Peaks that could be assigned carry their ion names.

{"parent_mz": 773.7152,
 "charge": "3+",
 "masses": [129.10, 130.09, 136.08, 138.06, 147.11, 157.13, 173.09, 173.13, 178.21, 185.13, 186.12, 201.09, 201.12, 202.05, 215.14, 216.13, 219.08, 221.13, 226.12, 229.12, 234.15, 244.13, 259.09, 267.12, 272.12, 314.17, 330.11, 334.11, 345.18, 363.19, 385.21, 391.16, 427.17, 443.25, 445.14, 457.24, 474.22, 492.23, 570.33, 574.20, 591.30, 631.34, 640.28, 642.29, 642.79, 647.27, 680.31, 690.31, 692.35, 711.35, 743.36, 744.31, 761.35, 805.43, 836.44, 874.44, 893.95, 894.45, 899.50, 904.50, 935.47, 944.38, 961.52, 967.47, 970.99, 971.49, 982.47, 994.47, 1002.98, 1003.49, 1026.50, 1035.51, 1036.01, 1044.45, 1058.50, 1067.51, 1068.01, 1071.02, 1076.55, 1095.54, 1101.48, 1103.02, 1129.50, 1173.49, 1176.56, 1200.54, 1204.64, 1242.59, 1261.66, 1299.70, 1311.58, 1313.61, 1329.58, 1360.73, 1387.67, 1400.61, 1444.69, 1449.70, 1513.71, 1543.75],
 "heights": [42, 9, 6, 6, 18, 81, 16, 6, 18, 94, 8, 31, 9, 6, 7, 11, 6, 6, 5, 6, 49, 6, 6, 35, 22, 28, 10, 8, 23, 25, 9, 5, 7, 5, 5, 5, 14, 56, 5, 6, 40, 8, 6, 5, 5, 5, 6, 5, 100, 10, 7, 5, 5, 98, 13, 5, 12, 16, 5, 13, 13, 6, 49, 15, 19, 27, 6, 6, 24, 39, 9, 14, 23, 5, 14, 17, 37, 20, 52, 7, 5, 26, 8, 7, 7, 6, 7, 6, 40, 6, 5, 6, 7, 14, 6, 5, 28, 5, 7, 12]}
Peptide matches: no peptide assigned

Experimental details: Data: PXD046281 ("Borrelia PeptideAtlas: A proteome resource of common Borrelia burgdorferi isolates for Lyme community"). Taxonomy: Borreliella burgdorferi. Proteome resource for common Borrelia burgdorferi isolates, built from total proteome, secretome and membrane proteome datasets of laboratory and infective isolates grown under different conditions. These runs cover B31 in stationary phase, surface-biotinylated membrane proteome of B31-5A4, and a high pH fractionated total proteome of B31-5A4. Sample details: run type: fraction series; strain: B31-5A4; extract: total proteome, high pH reversed-phase fractionation; fraction: fraction 13.